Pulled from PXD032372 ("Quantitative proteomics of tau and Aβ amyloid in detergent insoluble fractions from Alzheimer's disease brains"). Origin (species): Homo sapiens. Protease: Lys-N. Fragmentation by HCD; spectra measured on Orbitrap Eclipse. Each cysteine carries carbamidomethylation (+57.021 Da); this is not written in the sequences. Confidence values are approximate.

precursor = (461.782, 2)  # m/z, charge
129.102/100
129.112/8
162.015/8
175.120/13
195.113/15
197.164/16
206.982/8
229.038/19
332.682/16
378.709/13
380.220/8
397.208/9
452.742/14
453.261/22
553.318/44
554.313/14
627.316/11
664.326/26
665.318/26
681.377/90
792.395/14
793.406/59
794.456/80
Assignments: y1 at 175.120; y5 at 553.318; y6 at 681.377; y7 at 794.456; y6-NH3++ at 332.682; prec-NH3++ at 453.261
Assignment: KLQGAHLR
Assignment confidence: 85%
Next best: KLQAHGIR, probability 15%
The evidence is split between these peptides.
Calculated monoisotopic mass: 921.5508 Da | Share of listed intensity explained: 42% | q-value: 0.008 | Protein match: Sodium-dependent proline transporter (SLC6A7, Q99884) | Residues: 3-10 | Observed mass: 921.549 Da | Order not fixed by the main ion series: G4-L7